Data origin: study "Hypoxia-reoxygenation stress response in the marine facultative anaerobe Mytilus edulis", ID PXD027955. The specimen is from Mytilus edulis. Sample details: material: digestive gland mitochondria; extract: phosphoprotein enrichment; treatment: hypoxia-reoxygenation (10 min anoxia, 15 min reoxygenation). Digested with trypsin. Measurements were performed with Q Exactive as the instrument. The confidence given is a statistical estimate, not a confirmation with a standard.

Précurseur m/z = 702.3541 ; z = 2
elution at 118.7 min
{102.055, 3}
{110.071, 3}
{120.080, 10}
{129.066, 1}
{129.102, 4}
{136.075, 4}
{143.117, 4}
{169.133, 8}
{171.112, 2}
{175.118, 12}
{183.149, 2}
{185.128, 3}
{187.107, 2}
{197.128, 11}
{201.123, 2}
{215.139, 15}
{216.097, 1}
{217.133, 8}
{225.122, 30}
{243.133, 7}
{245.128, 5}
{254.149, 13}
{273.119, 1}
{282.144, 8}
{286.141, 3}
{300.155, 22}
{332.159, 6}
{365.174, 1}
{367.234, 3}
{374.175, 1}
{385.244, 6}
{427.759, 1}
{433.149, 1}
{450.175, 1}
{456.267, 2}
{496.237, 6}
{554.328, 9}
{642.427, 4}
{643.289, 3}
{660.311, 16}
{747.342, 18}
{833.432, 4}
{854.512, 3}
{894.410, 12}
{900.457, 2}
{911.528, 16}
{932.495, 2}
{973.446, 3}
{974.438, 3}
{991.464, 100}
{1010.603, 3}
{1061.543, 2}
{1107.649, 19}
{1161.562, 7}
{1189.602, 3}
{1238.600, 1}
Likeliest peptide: ELGLPFSPLC(cam)DR - high, 99%
Elemental formula: C62H98N16O19S
Intensity explained: 69%
Bond coverage: 8 of 11
Observed mass: 1402.694 Da
Peak annotations:
- 102.055: a1
- 120.080: imm(F)
- 143.117: int LG-CO
- 171.112: int LG
- 175.118: y1
- 215.139: a2
- 217.133: int PF-CO
- 225.122: b2-H2O
- 243.133: b2
- 245.128: int PF
- 273.119: y2-NH3
- 282.144: b3-H2O
- 300.155: b3
- 332.159: int PFS
- 365.174: y6-H2O++
- 374.175: y6++
- 433.149: y3-NH3
- 450.175: y3
- 496.237: y8++
- 643.289: y5-NH3
- 660.311: y5
- 747.342: y6
- 894.410: y7
- 973.446: y8-H2O
- 974.438: y8-NH3
- 991.464: y8
- 1161.562: y10
Apparently also in the isolation window: LAIPVGPDQLLLR/2 at m/z 702.93, with b2 185.128, y5 642.427, y7 854.512, y8 911.528, y9 1010.603, y10 1107.649